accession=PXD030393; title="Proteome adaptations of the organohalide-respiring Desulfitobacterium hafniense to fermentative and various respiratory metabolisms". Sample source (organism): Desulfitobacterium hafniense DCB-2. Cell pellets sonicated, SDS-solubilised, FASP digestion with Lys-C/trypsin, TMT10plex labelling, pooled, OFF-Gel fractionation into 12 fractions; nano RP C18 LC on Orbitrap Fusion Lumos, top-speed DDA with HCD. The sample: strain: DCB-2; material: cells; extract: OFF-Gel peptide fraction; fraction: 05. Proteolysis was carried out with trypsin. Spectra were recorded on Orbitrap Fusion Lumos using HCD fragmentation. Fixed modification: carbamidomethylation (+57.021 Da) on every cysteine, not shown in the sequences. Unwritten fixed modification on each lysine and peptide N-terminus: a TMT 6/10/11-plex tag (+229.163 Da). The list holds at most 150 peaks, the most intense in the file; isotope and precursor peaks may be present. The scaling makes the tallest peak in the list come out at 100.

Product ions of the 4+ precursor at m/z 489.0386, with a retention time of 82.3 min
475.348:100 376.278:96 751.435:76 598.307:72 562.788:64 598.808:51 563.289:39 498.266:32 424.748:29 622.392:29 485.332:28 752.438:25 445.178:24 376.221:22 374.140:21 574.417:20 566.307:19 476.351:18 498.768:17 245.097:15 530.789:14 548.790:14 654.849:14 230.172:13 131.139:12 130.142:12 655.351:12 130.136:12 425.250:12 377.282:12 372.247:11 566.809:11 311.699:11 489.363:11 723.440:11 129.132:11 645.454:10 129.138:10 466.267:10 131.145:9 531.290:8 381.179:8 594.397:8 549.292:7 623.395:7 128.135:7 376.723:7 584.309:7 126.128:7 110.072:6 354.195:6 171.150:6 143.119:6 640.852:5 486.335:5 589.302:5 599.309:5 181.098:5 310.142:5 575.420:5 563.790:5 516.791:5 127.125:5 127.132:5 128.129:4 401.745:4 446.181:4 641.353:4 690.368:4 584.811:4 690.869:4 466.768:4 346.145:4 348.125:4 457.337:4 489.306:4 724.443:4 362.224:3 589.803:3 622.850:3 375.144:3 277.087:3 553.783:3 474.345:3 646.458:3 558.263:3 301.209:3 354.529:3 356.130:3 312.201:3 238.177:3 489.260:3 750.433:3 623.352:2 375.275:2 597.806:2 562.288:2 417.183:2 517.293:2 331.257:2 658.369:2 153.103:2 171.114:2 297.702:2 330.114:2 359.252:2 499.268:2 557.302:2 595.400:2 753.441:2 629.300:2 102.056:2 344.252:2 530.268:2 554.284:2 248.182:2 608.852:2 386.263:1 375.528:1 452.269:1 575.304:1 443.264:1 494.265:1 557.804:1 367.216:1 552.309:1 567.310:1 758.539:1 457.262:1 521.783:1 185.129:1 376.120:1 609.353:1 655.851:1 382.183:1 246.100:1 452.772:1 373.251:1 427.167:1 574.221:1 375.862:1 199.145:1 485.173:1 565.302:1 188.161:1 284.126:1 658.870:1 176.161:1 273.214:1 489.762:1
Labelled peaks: 102.06 (imm E), 110.07 (imm H), 126.13 (reporter ion), 127.13 (reporter ion), 127.13 (reporter ion), 128.13 (reporter ion), 128.14 (reporter ion), 129.13 (reporter ion), 129.14 (reporter ion), 130.14 (reporter ion), 130.14 (reporter ion), 131.14 (reporter ion), 131.15 (reporter ion), 143.12 (internal-AV-CO), 171.11 (internal-AV), 171.15 (internal-VV-CO), 185.13 (internal-AL), 199.15 (internal-VV), 230.17 (intact tag), 238.18 (y(2)^2), 245.10 (internal-PM(+15.99)), 246.10 (internal-PM(+15.99)+i), 273.21 (a(1)), 277.09 (internal-M(+15.99)E), 301.21 (b(1)), 311.70 (b(4)^2), 312.20 (b(4)^2+i), 330.11 (internal-M(+15.99)EA-H2O), 344.25 (a(2)), 348.13 (internal-M(+15.99)EA), 356.13 (internal-EPM(+15.99)-H2O), 359.25 (y(1)-NH3), 367.22 (b(5)-H2O^2), 372.25 (b(2)), 373.25 (b(2)+i), 374.14 (internal-EPM(+15.99)), 375.14 (internal-EPM(+15.99)+i), 376.22 (b(5)^2), 376.28 (y(1)), 376.72 (b(5)^2+i), 377.28 (y(1)+i), 424.75 (b(6)^2), 425.25 (b(6)^2+i), 445.18 (internal-PM(+15.99)EA), 446.18 (internal-PM(+15.99)EA+i), 457.34 (a(3)), 475.35 (y(2)), 476.35 (y(2)+i), 485.33 (b(3)), 486.34 (b(3)+i), 498.27 (b(7)^2), 498.77 (b(7)^2+i), 499.27 (b(7)^2+2i), 553.78 (b(8)-H2O^2), 554.28 (b(8)-H2O^2+i), 558.26 (internal-PM(+15.99)EAL), 562.79 (b(8)^2), 563.29 (b(8)^2+i), 563.79 (b(8)^2+2i), 574.42 (y(3)), 575.42 (y(3)+i), 589.30 (b(9)-H2O^2), 589.80 (b(9)-H2O^2+i), 594.40 (a(4)), 595.40 (a(4)+i), 598.31 (b(9)^2), 598.81 (b(9)^2+i), 599.31 (b(9)^2+2i), 622.39 (b(4)), 623.40 (b(4)+i), 629.30 (internal-PM(+15.99)EALA), 645.45 (y(4)), 646.46 (y(4)+i), 654.85 (b(10)^2), 655.35 (b(10)^2+i), 655.85 (b(10)^2+2i), 690.37 (b(11)^2), 690.87 (b(11)^2+i), 723.44 (a(5)), 724.44 (a(5)+i), 751.44 (b(5)), 752.44 (b(5)+i), 753.44 (b(5)+2i), 758.54 (y(5))
Suggested sequence: AALHEPM(+15.99)EALAVVK
Confidence in the match: 0.99
Next best: none
Mods: oxidation on M7
Formula: C82[13C]8H151N19[15N]2O24S
Calculated mass: 1952.1171 Da
Precursor error: +4.2 ppm
Explained intensity: 83%
Bond coverage: 13 of 13
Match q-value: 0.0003
Protein match: Large ribosomal subunit protein uL1 (rplA, B8G1V1)
Residues: 18-31
Observed mass: 1952.125 Da
Order not shown by the fragments: none